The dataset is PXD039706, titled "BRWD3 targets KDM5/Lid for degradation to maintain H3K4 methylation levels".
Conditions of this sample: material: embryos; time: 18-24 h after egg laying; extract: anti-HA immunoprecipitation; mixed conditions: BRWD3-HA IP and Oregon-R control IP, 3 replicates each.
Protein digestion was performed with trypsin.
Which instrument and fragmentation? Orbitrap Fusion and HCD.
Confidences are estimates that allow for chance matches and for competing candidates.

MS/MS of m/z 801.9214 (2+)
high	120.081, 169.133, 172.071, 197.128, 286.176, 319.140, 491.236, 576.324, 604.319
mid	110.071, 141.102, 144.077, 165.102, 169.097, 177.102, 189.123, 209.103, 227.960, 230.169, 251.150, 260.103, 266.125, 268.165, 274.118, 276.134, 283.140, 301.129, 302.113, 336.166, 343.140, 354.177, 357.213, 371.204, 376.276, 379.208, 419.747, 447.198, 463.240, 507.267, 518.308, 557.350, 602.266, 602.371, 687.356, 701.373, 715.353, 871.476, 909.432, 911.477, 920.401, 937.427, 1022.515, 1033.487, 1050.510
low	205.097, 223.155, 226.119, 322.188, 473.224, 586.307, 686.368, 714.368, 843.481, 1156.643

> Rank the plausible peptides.
NGFQPQGAHLPVAPVA (prob. 99%)

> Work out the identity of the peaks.
110.071 [imm H] | 120.081 [imm F] | 144.077 [a2] | 172.071 [b2] | 189.123 [y2] | 266.125 [internal GAH] | 268.165 [y3-H2O] | 283.140 [internal PQG] | 286.176 [y3] | 301.129 [b3-H2O] | 302.113 [b3-NH3] | 319.140 [b3] | 322.188 [internal AHL] | 354.177 [internal QPQ] | 357.213 [y4] | 379.208 [internal GAHL] | 447.198 [b4] | 491.236 [internal PQGAH] | 604.319 [internal PQGAHL] | 909.432 [a9] | 920.401 [b9-NH3] | 937.427 [b9] | 1022.515 [a10] | 1033.487 [b10-NH3] | 1050.510 [b10] | 1156.643 [y12]

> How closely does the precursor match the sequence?
The error is -2.0 ppm, given a calculated m/z of 801.9230.

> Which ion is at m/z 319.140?
m/z 319.140 is b3: the first 3 residues (NGF), charge 1+.